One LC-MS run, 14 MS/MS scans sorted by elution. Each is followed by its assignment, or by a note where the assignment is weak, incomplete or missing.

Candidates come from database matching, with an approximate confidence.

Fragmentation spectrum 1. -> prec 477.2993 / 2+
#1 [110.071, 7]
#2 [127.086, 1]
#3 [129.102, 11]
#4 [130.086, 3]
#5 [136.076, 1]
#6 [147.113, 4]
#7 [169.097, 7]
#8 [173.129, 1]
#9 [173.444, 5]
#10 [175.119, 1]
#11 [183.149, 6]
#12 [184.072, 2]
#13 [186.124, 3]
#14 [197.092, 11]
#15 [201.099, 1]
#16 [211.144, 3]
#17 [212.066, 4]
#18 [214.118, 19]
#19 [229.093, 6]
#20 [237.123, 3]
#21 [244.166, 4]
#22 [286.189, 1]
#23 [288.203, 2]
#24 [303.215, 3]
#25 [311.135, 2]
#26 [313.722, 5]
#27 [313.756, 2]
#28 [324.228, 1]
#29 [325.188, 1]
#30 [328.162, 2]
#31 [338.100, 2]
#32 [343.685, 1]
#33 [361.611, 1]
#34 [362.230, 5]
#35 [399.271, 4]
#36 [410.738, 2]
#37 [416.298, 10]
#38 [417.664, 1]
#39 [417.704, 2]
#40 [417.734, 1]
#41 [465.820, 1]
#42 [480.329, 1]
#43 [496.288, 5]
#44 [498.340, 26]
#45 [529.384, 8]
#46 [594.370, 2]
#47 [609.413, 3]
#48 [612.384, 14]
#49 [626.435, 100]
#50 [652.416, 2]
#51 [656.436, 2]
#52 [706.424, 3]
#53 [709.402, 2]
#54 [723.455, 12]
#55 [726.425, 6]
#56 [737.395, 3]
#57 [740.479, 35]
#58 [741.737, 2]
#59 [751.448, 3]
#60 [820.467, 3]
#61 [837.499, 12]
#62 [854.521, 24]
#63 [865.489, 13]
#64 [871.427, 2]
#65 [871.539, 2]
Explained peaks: y1 = 147.113 | y2 = 303.215 | y3 = 416.298 | y4 = 529.384 | y5 = 626.435 | y5++ = 313.722 | y6 = 740.479 | y7 = 854.521 | b2 = 214.118 | b3 = 328.162 | y1-H2O = 129.102 | y1-NH3 = 130.086 | y2-NH3 = 286.189 | y3-NH3 = 399.271 | y5-NH3 = 609.413 | y6-NH3 = 723.455 | y6-NH3++ = 362.230 | y7-NH3 = 837.499 | b2-NH3 = 197.092 | b3-NH3 = 311.135 | a2 = 186.124 | int(PI-CO) = 183.149 | int(NN-CO) = 201.099 | int(PI) = 211.144 | int(NN) = 229.093 | int(PIL) = 324.228 | int(NPI) = 325.188 | int(PILR) = 480.329
What it could be:
1. VNNPILRK (confident)
Monoisotopic mass: 952.5818 Da; Intensity explained: 68%; Bond coverage: 7 of 7; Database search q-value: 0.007; Neutral mass: 952.584 Da

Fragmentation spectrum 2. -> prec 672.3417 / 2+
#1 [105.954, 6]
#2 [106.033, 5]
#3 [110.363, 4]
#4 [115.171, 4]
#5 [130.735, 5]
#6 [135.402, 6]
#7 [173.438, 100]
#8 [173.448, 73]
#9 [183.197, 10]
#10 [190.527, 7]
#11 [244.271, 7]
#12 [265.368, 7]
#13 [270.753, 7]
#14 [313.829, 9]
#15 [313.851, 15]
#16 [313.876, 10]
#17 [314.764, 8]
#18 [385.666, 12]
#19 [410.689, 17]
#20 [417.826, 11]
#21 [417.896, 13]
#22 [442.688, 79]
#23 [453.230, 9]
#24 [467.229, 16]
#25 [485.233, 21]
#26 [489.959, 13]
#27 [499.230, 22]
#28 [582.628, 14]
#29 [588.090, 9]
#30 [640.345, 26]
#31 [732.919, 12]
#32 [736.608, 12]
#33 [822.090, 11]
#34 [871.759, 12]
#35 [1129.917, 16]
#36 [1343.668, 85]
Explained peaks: -
What it could be: no peptide assigned
Neutral mass: 1342.669 Da

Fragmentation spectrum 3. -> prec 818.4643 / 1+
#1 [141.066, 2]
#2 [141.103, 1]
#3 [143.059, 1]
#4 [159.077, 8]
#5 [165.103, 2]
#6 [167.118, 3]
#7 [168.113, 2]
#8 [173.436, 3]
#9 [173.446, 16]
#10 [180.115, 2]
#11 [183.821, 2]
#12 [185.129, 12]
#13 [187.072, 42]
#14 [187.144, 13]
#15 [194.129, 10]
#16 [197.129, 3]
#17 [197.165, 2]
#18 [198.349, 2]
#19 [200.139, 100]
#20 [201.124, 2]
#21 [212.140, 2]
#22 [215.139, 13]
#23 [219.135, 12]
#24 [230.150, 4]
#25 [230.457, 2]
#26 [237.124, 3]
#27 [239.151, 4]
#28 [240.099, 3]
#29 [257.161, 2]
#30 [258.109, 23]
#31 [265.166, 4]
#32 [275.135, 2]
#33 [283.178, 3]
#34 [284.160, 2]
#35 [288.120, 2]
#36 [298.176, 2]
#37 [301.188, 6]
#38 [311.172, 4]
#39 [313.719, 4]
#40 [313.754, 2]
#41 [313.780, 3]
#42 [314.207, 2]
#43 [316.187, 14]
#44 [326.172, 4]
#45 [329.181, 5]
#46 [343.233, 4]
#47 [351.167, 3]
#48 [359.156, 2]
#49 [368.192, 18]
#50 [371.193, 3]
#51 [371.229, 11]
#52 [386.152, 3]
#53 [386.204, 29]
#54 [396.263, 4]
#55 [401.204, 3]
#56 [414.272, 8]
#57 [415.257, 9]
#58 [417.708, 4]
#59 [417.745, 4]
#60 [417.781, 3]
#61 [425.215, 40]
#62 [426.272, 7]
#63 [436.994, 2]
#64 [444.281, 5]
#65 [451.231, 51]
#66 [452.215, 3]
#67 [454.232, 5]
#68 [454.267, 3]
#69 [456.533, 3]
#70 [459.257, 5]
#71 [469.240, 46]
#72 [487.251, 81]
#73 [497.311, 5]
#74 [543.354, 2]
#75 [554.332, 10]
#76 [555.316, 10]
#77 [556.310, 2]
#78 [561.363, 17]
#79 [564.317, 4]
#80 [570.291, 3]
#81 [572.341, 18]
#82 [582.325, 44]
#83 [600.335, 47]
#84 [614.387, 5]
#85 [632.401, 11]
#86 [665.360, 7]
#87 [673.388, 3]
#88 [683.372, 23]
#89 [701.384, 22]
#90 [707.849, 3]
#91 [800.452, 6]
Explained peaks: y2 = 219.135 | y5 = 561.363 | y6 = 632.401 | b2 = 187.072 | b3 = 258.109 | b4 = 386.204 | b5 = 487.251 | b6 = 600.335 | b7 = 701.384 | y2-H2O = 201.124 | y3-H2O = 314.207 | y4-H2O = 415.257 | y5-H2O = 543.354 | y6-H2O = 614.387 | b4-H2O = 368.192 | b5-H2O = 469.240 | b6-H2O = 582.325 | b7-H2O = 683.372 | a2 = 159.077 | a5 = 459.257 | a6 = 572.341 | a7 = 673.388 | precursor-H2O = 800.452 | int(TL-CO) = 187.144 | int(TL-H2O) = 197.129 | int(AK) = 200.139 | int(KT-H2O) = 212.140 | int(TL) = 215.139 | int(KT) = 230.150 | int(AKT-H2O) = 283.178 | int(TLT-H2O) = 298.176 | int(AKT) = 301.188 | int(EAK-H2O) = 311.172 | int(TLT) = 316.187 | int(EAK) = 329.181 | int(KTL) = 343.233 | int(AKTL) = 414.272 | int(KTLT) = 444.281
What it could be:
1. GEAKTLTV (fairly confident)
Monoisotopic mass: 817.4545 Da; Intensity explained: 69%; Bond coverage: 6 of 7; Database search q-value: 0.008; Neutral mass: 817.457 Da

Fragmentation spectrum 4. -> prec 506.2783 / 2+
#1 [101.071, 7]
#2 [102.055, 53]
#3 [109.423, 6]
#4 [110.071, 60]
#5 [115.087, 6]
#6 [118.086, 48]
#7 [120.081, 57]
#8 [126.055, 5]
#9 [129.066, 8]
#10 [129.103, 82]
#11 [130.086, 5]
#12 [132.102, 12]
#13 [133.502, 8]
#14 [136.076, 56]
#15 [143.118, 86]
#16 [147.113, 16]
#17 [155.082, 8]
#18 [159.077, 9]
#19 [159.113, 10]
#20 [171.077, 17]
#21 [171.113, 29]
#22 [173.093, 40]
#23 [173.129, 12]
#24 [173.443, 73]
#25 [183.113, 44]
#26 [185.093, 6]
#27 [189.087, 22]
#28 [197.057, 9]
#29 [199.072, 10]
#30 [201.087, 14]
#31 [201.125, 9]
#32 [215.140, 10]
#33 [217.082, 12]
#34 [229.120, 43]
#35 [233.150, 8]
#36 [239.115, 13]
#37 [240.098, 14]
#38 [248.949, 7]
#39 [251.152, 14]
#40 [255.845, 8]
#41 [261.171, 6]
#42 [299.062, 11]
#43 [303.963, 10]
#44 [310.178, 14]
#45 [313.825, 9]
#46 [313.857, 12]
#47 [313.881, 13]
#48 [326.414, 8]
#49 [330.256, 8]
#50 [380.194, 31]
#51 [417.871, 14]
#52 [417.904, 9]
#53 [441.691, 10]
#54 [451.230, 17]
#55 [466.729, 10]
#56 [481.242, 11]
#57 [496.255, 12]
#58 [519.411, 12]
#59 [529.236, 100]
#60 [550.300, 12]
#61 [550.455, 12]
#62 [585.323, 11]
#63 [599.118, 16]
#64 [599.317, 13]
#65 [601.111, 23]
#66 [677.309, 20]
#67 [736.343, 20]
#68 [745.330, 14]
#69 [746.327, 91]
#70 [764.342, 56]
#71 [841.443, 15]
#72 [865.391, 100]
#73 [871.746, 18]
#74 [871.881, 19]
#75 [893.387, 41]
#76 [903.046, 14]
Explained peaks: -
What it could be: unidentified
Neutral mass: 1010.542 Da

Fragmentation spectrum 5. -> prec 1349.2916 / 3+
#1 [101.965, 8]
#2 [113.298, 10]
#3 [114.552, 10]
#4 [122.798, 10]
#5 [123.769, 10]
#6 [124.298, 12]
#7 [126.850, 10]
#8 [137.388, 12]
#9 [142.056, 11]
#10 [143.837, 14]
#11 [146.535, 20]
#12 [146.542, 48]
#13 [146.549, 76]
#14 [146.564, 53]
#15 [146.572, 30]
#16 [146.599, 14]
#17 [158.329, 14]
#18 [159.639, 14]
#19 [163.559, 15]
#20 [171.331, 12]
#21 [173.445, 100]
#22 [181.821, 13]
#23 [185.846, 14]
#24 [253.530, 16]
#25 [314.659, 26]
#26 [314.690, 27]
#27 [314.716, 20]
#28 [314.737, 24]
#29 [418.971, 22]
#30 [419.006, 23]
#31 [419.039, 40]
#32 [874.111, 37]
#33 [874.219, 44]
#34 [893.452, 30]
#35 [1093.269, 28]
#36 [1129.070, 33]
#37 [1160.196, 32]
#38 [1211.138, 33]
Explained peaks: -
What it could be: not identified
Neutral mass: 4044.853 Da

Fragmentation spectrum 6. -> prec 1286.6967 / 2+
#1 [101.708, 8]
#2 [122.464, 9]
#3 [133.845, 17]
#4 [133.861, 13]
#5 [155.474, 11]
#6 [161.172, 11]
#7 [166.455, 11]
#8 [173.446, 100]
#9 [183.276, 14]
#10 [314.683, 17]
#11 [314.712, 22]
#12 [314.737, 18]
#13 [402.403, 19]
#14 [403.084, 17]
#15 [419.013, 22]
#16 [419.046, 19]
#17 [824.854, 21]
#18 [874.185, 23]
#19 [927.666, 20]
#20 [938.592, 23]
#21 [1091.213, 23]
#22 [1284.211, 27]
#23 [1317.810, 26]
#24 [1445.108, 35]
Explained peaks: -
What it could be: no reliable match
Neutral mass: 2571.379 Da

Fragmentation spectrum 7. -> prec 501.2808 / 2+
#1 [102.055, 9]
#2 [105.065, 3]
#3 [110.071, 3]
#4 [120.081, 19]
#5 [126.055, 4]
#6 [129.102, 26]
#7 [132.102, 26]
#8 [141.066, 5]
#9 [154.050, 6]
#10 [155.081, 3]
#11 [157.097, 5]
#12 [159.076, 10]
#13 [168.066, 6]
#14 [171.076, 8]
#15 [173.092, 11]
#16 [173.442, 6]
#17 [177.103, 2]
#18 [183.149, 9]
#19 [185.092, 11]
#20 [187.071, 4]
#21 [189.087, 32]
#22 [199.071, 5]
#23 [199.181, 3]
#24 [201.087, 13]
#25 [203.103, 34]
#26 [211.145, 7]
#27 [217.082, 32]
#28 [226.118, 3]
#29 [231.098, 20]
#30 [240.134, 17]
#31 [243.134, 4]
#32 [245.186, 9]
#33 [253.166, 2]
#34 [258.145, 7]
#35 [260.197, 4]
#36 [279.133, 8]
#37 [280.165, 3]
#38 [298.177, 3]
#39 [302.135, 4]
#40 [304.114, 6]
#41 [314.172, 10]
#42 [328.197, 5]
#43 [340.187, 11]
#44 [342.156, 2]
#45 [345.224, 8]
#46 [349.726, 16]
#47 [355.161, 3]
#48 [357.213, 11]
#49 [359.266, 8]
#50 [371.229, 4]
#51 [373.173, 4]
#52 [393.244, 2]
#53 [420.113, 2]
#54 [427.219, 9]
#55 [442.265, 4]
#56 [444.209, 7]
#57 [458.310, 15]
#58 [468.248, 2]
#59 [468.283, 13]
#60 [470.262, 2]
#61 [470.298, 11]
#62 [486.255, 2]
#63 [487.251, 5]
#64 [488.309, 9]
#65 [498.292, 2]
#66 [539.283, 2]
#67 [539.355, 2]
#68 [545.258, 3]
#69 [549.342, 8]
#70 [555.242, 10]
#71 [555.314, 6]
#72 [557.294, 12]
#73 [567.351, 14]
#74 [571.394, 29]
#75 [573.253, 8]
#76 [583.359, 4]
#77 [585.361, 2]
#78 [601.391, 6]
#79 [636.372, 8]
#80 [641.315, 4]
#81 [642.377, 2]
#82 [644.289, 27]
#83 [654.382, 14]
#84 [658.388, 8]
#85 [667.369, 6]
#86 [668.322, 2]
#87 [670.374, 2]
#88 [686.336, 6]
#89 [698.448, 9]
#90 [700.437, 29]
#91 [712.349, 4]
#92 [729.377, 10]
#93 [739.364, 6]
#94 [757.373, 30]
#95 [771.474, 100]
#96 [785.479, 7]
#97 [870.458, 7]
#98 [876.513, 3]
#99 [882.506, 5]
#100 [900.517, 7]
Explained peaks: y1 = 132.102 | y2 = 245.186 | b2 = 173.092 | b3 = 302.135 | b6 = 573.253 | b7 = 686.336 | b8 = 757.373 | b9 = 870.458 | b2-H2O = 155.081 | b6-H2O = 555.242 | b7-H2O = 668.322 | b8-H2O = 739.364 | a6 = 545.258 | a8 = 729.377 | Imm-E = 102.055
What it could be:
1. TAEGDVLALL (fairly confident)
2. TDDQLLALL (doubtful)
Monoisotopic mass: 1000.5441 Da; Intensity explained: 15%; Bond coverage: 6 of 9; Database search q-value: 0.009; Neutral mass: 1000.547 Da
Another precursor seems to contribute: SESPIEKVL, 2+, precursor 501.28. Ions: b2 = 217.082 | b3 = 304.114 | y3 = 359.266 | y4 = 488.309 | y5 = 601.391 | y6 = 698.448 | y7 = 785.479

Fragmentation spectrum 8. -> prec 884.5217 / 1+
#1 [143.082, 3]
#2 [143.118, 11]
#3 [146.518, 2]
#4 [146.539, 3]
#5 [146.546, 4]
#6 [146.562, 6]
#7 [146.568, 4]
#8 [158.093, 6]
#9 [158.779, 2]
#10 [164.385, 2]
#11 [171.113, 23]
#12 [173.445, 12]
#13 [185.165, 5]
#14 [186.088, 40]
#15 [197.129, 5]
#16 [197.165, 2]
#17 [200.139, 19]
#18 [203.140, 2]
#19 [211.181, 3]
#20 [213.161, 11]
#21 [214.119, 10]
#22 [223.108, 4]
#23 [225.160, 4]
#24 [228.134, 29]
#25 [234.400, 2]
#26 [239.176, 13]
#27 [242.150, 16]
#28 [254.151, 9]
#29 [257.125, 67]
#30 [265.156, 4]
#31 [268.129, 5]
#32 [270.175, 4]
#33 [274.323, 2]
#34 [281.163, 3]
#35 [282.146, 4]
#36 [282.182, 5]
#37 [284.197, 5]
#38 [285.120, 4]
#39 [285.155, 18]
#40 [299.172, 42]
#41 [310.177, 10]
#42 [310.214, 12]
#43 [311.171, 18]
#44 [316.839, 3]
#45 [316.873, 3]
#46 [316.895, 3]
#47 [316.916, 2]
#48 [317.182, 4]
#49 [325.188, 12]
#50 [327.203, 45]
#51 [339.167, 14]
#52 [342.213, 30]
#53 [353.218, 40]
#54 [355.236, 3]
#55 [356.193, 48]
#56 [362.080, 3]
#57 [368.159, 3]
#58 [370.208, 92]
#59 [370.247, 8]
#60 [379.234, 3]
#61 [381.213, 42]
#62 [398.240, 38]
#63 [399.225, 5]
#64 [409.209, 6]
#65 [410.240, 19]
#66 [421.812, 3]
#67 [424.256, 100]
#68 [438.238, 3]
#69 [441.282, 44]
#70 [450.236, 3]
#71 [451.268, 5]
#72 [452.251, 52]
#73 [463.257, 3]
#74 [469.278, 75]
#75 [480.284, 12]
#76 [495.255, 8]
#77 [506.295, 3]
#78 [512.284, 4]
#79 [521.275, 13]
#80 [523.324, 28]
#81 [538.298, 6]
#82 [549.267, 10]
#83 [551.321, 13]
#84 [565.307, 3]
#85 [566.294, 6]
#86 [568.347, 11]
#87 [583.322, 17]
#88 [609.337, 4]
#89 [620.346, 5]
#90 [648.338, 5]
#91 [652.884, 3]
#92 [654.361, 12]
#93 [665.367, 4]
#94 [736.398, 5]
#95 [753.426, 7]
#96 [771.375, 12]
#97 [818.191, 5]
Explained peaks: y2 = 203.140 | y3 = 317.182 | b2 = 171.113 | b3 = 242.150 | b4 = 356.193 | b5 = 469.278 | b6 = 568.347 | b8 = 753.426 | y3-H2O = 299.172 | y4-H2O = 398.240 | y4-NH3 = 399.225 | b4-NH3 = 339.167 | b5-H2O = 451.268 | b5-NH3 = 452.251 | b6-NH3 = 551.321 | b7-NH3 = 665.367 | b8-NH3 = 736.398 | a2 = 143.118 | a5 = 441.282 | int(AAN) = 257.125 | int(VNA) = 285.155 | int(NLV) = 327.203 | int(AANL) = 370.208
What it could be:
1. VAANLVNAL (fairly confident)
Monoisotopic mass: 883.5127 Da; Intensity explained: 47%; Bond coverage: 7 of 8; Neutral mass: 883.514 Da

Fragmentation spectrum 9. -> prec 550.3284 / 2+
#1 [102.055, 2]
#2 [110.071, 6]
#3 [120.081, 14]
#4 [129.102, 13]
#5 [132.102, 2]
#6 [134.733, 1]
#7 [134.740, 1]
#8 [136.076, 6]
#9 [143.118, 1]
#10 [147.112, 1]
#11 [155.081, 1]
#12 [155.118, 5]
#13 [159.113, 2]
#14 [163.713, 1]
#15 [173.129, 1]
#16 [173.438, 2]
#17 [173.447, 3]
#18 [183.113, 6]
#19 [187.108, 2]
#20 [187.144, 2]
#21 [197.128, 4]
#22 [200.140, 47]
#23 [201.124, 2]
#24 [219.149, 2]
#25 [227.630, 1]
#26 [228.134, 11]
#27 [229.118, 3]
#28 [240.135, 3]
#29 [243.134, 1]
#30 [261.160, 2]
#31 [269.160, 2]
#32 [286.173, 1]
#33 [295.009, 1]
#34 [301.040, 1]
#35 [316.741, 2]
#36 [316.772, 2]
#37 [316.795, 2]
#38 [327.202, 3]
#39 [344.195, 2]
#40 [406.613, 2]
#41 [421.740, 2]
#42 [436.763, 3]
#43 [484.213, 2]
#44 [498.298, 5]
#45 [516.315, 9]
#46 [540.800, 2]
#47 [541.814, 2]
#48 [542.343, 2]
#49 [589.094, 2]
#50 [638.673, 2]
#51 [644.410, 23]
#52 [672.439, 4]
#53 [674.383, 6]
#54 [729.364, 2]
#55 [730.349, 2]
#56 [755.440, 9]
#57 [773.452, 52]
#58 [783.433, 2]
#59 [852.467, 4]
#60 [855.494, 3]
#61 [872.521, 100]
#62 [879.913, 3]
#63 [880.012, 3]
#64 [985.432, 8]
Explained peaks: y4 = 516.315 | y5 = 644.410 | y6 = 773.452 | y7 = 872.521 | y7++ = 436.763 | b2 = 228.134 | b3 = 327.202 | y2-H2O = 229.118 | y4-H2O = 498.298 | y6-H2O = 755.440 | y7-NH3 = 855.494 | a2 = 200.140 | precursor-NH3++ = 541.814 | Imm-E = 102.055
What it could be:
1. NIVEKLREV (fairly confident)
Monoisotopic mass: 1098.6397 Da; Intensity explained: 65%; Bond coverage: 4 of 8; Neutral mass: 1098.642 Da

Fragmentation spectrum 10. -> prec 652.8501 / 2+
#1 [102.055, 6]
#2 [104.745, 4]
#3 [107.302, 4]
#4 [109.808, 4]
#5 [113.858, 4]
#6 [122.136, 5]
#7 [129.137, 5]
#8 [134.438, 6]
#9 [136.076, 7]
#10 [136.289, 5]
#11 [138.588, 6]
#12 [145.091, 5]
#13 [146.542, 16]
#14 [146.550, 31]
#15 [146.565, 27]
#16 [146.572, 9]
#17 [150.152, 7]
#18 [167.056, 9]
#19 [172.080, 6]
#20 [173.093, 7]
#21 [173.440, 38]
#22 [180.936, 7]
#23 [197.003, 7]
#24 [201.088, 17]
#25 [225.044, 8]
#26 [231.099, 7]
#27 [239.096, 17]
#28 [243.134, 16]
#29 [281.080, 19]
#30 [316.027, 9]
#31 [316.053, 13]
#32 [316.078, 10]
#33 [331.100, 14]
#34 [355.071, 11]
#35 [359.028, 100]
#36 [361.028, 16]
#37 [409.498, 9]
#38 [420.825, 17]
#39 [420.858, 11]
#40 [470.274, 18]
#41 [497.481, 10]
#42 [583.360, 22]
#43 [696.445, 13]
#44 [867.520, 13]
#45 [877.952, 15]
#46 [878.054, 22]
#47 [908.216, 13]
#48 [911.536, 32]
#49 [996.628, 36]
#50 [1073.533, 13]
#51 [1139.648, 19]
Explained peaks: y2 = 281.080 | b4 = 470.274 | b5 = 583.360 | b6 = 696.445 | b8 = 911.536 | b10 = 1139.648 | y1-CH4SO = 102.055
What it could be:
1. RVVDLITNLDM(+15.99) (fairly confident)
Monoisotopic mass: 1303.6806 Da; Intensity explained: 17%; Bond coverage: 6 of 10; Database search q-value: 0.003; Neutral mass: 1303.686 Da

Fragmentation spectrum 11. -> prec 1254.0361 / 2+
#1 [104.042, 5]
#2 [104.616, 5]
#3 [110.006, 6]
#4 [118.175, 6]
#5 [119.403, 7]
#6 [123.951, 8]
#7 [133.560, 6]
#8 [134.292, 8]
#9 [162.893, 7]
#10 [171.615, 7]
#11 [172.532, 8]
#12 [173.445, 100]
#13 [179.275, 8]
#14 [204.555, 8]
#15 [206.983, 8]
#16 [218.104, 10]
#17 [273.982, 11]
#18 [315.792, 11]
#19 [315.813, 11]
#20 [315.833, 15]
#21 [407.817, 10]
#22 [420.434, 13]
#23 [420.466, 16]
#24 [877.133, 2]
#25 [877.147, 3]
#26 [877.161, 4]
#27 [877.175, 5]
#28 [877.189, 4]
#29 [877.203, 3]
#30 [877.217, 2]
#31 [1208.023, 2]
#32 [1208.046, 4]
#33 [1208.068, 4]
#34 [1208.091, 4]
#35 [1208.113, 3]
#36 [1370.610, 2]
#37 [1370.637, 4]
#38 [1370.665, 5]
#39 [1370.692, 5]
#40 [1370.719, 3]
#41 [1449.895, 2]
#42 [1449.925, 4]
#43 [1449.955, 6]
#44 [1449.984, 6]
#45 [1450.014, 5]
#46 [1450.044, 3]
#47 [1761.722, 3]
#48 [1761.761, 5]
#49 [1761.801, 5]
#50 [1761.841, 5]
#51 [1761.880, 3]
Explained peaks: -
What it could be: none found
Neutral mass: 2506.058 Da

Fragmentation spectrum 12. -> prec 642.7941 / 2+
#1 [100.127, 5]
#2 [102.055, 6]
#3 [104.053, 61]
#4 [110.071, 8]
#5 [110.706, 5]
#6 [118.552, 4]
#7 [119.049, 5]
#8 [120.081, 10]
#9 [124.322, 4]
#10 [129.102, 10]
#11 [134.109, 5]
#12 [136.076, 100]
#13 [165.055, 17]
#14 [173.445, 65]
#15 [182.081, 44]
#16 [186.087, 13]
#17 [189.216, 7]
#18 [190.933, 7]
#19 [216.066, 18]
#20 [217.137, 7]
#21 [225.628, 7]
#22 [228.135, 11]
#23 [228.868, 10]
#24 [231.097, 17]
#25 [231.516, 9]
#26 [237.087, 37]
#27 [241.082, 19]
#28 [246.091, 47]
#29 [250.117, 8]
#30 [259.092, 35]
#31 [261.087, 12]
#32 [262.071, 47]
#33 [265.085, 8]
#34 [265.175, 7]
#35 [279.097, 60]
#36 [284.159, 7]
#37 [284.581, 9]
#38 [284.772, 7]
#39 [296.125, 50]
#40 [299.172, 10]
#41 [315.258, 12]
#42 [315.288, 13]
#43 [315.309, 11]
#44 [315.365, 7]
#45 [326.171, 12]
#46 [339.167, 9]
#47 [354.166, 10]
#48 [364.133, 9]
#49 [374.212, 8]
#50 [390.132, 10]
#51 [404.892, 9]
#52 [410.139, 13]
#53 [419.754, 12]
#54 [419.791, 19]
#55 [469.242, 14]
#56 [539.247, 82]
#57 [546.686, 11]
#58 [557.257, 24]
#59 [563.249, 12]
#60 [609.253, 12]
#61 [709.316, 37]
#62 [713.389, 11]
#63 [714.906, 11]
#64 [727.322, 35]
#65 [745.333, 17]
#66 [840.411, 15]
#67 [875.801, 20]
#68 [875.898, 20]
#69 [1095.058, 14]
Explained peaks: y1 = 182.081 | y2 = 296.125 | b2 = 259.092 | b5 = 557.257 | b7 = 745.333 | y2-NH3 = 279.097 | y3-NH3 = 410.139 | b2-H2O = 241.082 | b3-H2O = 354.166 | b5-H2O = 539.247 | b7-H2O = 727.322 | b8-H2O = 840.411 | a1 = 102.055 | a2 = 231.097 | int(NA) = 186.087 | int(LN) = 228.135 | int(MN) = 246.091 | int(LNA) = 299.172 | Imm-M = 104.053 | Imm-Y = 136.076
What it could be:
1. EELNASTLMNY (confident)
Monoisotopic mass: 1283.5704 Da; Intensity explained: 51%; Bond coverage: 5 of 10; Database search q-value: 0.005; Neutral mass: 1283.574 Da

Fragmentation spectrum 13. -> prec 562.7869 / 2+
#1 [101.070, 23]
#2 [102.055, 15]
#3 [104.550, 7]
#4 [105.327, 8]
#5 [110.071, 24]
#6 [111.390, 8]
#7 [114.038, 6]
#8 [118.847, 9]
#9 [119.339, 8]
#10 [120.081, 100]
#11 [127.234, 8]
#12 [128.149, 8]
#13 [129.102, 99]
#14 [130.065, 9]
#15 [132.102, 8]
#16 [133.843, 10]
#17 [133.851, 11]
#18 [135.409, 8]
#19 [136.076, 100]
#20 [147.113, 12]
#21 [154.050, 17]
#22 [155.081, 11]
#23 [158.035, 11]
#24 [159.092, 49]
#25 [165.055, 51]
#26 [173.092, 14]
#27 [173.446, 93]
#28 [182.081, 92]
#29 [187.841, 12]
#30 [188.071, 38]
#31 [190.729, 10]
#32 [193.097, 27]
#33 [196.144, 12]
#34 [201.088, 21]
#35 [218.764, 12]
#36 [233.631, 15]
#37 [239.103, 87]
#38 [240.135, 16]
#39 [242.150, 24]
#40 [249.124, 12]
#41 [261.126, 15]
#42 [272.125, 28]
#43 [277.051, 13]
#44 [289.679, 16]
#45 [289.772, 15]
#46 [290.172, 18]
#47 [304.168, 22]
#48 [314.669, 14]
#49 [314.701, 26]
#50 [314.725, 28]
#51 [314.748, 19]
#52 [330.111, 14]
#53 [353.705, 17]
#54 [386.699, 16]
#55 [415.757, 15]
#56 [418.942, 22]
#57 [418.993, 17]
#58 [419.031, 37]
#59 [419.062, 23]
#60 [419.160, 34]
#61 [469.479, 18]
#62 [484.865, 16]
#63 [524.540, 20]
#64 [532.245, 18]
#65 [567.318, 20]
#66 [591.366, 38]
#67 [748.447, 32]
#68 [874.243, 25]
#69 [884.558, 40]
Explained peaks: y1 = 182.081 | y2 = 239.103 | b2 = 201.088 | b3 = 272.125 | b4 = 419.160 | b5 = 532.245 | a2 = 173.092 | Imm-Q = 101.070 | Imm-E = 102.055 | Imm-Y = 136.076
What it could be:
1. AEAM(+15.99)LLQLGY (fairly confident)
Monoisotopic mass: 1123.5583 Da; Intensity explained: 25%; Bond coverage: 6 of 9; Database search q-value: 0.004; Neutral mass: 1123.559 Da

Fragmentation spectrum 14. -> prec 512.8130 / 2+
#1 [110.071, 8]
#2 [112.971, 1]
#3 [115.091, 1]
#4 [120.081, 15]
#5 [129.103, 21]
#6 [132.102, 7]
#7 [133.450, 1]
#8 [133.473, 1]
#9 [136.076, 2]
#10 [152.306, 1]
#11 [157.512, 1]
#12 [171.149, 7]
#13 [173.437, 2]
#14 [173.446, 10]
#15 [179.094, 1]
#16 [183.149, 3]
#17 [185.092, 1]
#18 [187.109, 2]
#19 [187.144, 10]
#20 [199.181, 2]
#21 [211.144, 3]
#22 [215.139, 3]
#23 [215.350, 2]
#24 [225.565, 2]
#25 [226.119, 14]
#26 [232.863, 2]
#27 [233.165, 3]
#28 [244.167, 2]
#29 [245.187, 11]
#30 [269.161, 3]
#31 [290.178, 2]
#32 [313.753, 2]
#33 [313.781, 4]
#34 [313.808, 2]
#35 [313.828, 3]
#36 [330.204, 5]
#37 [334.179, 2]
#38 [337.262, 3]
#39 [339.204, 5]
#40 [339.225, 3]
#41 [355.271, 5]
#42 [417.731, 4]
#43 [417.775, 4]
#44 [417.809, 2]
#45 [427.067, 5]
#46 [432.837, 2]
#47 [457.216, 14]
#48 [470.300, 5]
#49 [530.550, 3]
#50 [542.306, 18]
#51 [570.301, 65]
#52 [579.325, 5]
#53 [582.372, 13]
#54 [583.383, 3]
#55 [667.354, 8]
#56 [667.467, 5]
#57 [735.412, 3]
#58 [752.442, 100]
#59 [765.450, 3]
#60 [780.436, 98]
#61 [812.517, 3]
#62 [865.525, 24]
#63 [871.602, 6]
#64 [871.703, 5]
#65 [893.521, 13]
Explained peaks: -
What it could be: unassigned
Neutral mass: 1023.611 Da

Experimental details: The sample comes from Homo sapiens. HLA class I immunopeptidome of a patient-derived epithelioid mesothelioma cell line, explored to find candidate tumor antigens (cancer testis antigens, endogenous retrovirus-derived and modified peptides) for vaccines. HLA-I peptides were immunoprecipitated from one cell line and fractionated into 10 pooled RP-HPLC fractions, each analysed by LC-MS/MS. Proteolytic digestion was not part of the sample preparation. MS instrument: Orbitrap Fusion.